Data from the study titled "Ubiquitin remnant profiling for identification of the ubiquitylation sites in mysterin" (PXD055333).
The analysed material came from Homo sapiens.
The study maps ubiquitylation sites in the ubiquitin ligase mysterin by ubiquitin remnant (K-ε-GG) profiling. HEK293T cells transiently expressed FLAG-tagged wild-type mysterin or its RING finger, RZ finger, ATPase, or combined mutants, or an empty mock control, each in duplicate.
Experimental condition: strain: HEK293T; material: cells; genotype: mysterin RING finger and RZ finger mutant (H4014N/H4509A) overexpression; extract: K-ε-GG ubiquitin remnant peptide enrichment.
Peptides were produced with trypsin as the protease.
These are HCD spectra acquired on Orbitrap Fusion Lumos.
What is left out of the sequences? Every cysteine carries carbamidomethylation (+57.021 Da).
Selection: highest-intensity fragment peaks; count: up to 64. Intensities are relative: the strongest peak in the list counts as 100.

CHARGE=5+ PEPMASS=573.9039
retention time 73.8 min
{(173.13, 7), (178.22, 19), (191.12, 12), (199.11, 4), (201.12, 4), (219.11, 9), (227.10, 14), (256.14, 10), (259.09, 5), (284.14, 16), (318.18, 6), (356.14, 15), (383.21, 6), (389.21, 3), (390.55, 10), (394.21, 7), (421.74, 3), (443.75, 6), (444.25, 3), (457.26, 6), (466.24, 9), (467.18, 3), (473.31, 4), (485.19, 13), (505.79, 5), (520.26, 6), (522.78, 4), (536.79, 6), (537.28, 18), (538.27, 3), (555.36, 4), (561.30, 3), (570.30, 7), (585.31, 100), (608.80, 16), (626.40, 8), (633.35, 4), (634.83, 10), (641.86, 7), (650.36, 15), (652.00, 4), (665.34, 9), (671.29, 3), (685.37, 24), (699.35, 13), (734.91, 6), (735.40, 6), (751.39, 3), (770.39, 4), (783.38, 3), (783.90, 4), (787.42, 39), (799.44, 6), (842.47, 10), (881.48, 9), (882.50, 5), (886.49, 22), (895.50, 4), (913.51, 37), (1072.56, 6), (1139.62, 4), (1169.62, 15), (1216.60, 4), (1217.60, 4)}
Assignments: y3 +YQR at 466.24, y4 +A at 537.28, y5 +L at 650.36, y6 +H at 787.42, y6^2 at 394.21, y7 +V at 886.49, y7^2 at 443.75, y8 +W at 1072.56, y8^2 at 536.79, y9 +P at 1169.62, y9^2 at 585.31, y9^3 at 390.55, y10^2 +L at 641.86, y11^2 +S at 685.37, y12^2 +V at 734.91, y13^2 +E at 799.44, b4 at 555.36, b5 +A at 626.40, b7 +SE at 842.47, b7^2 at 421.74, b8 +A at 913.51, b8^2 at 457.26, b9^2 +P at 505.79, b10^2 +E at 570.30, b11^2 +E at 634.83, b12^2 +E at 699.35, y6-17 at 770.39, y10-17^2 at 633.35, b8-18 at 895.50, b10-18^2 at 561.30, b14-18^2 at 783.38, internal-SL-28 at 173.13, internal-PE-28 at 199.11, internal-SL at 201.12, internal-PE at 227.10, internal-PW-28 at 256.14, internal-EE at 259.09, internal-PW at 284.14, internal-PEE at 356.14, internal-PWV at 383.21, internal-PEEE at 485.19, internal-PWVH at 520.26, internal-PEEEVS at 671.29
Candidates: {"KLK[GG]AASEAPEEEVSLPWVHLAYQR": "55%", "K[GG]LKAASEAPEEEVSLPWVHLAYQR": "40%"}
Protein: E3 ubiquitin-protein ligase RNF213 (RNF213, Q63HN8)
Protein positions: 3797-3820
Organism: Homo sapiens
Precursor neutral mass: 2864.483 Da